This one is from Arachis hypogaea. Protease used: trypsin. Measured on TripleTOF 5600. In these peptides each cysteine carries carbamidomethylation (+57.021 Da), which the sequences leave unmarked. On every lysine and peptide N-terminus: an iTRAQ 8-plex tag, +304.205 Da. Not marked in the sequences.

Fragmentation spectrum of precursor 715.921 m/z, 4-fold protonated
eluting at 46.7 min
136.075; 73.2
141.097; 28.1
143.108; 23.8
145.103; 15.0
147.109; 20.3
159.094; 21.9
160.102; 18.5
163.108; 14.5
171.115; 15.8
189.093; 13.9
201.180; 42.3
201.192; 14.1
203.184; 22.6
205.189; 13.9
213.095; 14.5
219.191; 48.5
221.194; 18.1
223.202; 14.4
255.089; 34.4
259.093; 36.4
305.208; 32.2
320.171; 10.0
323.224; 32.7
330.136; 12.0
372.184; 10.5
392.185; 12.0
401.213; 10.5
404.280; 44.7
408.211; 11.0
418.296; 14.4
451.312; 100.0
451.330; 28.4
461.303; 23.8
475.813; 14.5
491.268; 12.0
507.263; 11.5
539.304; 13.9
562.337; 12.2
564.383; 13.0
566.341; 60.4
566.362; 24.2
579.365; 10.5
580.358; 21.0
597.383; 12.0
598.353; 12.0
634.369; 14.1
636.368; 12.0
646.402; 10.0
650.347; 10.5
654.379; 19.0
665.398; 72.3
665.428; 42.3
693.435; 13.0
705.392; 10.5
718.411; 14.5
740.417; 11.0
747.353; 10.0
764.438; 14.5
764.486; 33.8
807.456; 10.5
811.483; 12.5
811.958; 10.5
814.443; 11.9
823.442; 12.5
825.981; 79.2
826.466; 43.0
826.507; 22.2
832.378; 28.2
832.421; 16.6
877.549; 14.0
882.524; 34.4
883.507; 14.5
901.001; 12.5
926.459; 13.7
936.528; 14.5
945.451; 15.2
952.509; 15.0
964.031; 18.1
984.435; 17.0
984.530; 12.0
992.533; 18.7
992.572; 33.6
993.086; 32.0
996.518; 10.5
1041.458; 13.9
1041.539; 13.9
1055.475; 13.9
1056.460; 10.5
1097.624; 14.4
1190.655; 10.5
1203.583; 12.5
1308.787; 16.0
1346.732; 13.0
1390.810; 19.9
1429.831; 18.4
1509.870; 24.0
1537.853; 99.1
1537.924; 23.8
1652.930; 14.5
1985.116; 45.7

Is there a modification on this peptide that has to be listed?
No, none.

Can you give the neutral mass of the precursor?
Neutral mass = 4 × (m/z − 1.00728) = 2859.655 Da.

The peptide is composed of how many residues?
18 residues long.

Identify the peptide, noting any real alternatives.
  VGGKLEDTELIYGIVVDK, 0.99

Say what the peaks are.
451.31 is y1; 566.34 is y2; 764.49 is y4; 877.55 is y5; 404.28 is b1; 461.30 is b2; 475.81 is b4 2+; 1537.85 is b9; 825.98 is b10 2+; 882.52 is b11 2+; 992.57 is b13 2+; 718.41 is y10-NH3 2+; 826.47 is y12-NH3 2+; 1390.81 is b8-H2O; 1509.87 is a9; 136.08 is immonium Y

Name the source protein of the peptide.
T-complex protein 1 subunit epsilon (Ahy_B10g101769, A0A444X0C6), residues 211 to 228 (shared; other genes: 1).